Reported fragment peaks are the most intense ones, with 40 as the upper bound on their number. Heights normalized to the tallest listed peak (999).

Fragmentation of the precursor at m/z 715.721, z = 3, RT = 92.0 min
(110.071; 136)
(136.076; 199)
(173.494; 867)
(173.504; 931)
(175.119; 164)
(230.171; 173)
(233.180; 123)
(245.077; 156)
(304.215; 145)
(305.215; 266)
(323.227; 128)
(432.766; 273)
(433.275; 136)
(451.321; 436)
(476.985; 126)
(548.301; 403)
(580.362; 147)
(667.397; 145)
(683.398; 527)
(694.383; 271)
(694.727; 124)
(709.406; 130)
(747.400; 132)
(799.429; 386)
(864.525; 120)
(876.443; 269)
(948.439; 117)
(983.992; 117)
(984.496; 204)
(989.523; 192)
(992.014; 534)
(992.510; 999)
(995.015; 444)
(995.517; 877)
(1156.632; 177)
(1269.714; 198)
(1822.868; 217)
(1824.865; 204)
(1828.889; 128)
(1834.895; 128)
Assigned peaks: 175.119 -> y1 +R | 304.215 -> y2²⁺ +K[+304.2071] | 864.525 -> y5 +AGE | 432.766 -> y5²⁺ | 1156.632 -> y7 +YE | 1269.714 -> y8 +L | 799.429 -> y11²⁺ +AQE | 433.275 -> b1 +[+304.2071]-Q | 548.301 -> b2 +D | 747.400 -> b4 +AQ | 876.443 -> b5 +E | 989.523 -> b6 +L | 136.076 -> Y immonium | 305.215 -> whole tag
Call: [+304.2071]-QDAQELYEAGEK[+304.2071]R
Confidence: 99%
Molecular formula: C80[13C]14H151N21[15N]4O31; Matched intensity: 27%; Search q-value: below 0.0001; From protein: Annexin A4 (Anxa4, P97429); Position in protein: 173-185; Organism: Mus musculus; Precursor neutral mass: 2144.141 Da

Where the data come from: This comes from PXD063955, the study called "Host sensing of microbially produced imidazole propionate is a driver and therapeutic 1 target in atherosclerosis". Material from Mus musculus was analysed. Proteins were proteolysed with trypsin. Spectra were acquired by HCD fragmentation; the instrument was Orbitrap Fusion.